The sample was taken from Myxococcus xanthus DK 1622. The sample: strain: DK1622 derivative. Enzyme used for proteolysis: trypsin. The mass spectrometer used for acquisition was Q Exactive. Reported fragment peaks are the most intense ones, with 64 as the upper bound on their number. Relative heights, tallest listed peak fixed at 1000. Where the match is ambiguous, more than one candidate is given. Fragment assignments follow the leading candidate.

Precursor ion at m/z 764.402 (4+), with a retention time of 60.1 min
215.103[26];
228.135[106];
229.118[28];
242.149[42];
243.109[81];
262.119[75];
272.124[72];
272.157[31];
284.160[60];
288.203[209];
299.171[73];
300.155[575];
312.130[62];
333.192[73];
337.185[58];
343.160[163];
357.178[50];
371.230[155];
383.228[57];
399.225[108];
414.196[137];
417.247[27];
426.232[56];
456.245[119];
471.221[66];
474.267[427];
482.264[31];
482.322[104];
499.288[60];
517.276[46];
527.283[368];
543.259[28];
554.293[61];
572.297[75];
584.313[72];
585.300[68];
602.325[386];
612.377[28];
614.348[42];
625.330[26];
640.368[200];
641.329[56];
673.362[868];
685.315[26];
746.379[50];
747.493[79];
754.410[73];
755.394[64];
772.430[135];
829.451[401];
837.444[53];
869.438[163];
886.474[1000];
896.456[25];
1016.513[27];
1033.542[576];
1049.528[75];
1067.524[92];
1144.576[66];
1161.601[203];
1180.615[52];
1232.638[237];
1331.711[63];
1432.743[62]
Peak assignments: 288.203: y2 +LR, 417.247: y3 +E, 474.267: y4 +G, 602.325: y5 +Q, 673.362: y6 +A, 337.185: y6 2+, 772.430: y7 +V, 829.451: y8 +G, 886.474: y9 +G, 1033.542: y10 +F, 517.276: y10 2+, 1161.601: y11 +Q, 1232.638: y12 +A, 1331.711: y13 +V, 1432.743: y14 +T, 300.155: b3 +ALD, 399.225: b4 +V, 456.245: b5 +G, 527.283: b6 +A, 640.368: b7 +I, 754.410: b8 +N, 869.438: b9 +D, 1180.615: b12 +PTL, 584.313: y5-H2O, 585.300: y5-NH3, 1016.513: y10-NH3, 1144.576: y11-NH3, 572.297: y11-H2O 2+, 1049.528: b11-H2O, 272.157: a3, 371.230: a4, 499.288: a6, 215.103: internal DV, 228.135: internal IN, 229.118: internal LD, 242.149: internal GAI, 243.109: internal NQ, 262.119: internal FGG, 272.124: internal DVG, 299.171: internal AIN, 343.160: internal IND, 414.196: internal AIND, 426.232: internal PTLN, 554.293: internal PTLNQ, 641.329: internal PTLNQS
Shortlist:
1) ALDVGAINDPTLNQSLTVAQFGGVAQGELR (0.99)
Chemical formula: C132H216N38O45
Backbone bonds with an ion: 21 of 29
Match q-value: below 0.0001
From protein: TIGR04551 family protein (MXAN_5931, Q1CZV5)
Residues: 460-489
Species: Myxococcus xanthus
Precursor neutral mass: 3053.579 Da